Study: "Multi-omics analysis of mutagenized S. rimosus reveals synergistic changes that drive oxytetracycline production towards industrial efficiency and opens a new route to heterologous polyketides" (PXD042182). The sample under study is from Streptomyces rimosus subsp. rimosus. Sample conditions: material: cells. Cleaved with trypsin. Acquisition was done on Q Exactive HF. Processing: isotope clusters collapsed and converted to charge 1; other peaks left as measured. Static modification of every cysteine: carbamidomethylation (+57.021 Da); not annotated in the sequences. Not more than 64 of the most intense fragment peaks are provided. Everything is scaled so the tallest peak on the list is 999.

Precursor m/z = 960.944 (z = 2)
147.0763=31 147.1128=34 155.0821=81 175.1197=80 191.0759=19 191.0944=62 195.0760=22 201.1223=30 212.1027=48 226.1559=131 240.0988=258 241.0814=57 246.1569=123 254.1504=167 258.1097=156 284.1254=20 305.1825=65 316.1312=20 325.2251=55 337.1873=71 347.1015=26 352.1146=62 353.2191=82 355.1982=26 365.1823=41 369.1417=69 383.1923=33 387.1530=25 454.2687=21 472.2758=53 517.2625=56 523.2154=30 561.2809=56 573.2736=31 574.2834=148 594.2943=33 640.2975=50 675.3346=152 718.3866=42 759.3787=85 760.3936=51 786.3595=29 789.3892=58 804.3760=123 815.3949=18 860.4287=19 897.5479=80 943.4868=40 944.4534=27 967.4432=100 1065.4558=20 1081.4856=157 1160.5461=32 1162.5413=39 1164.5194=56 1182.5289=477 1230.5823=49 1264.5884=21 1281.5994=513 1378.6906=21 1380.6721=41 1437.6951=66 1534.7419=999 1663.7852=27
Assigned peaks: 147.11 -> y1 +K | 305.18 -> y3 +GT | 517.26 -> y5 +PN[Deamidated] | 574.28 -> y6 +G | 675.33 -> y7 +T | 804.38 -> y8 +E | 967.44 -> y9 +Y | 1081.49 -> y10 +N | 1182.53 -> y11 +T | 1281.60 -> y12 +V | 1380.67 -> y13 +V | 1437.70 -> y14 +G | 1534.74 -> y15 +P | 1663.79 -> y16 +E | 258.11 -> b2 +EQ | 387.15 -> b3 +E | 640.30 -> b6 +PGV | 786.36 -> y8-H2O | 1164.52 -> y11-H2O | 1264.59 -> y12-NH3 | 240.10 -> b2-H2O | 241.08 -> b2-NH3 | 369.14 -> b3-H2O | 523.22 -> b5-H2O | 155.08 -> internal PG | 201.12 -> internal VT | 254.15 -> internal PGV | 284.13 -> internal EPG | 353.22 -> internal PGVV | 383.19 -> internal EPGV | 454.27 -> internal PGVVT
Best match: EQEPGVVTNYETGPN[Deamidated]GTK
P(correct): 98%
Not ruled out: none
Mods: deamidation on N15
Molecular formula: C81H125N21O33
Share of listed intensity explained: 73%
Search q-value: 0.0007
Protein: Esterase (SRIMR7_17295, A0ABY3Z1C6)
Position in protein: 77-94
Measured neutral mass: 1919.873 Da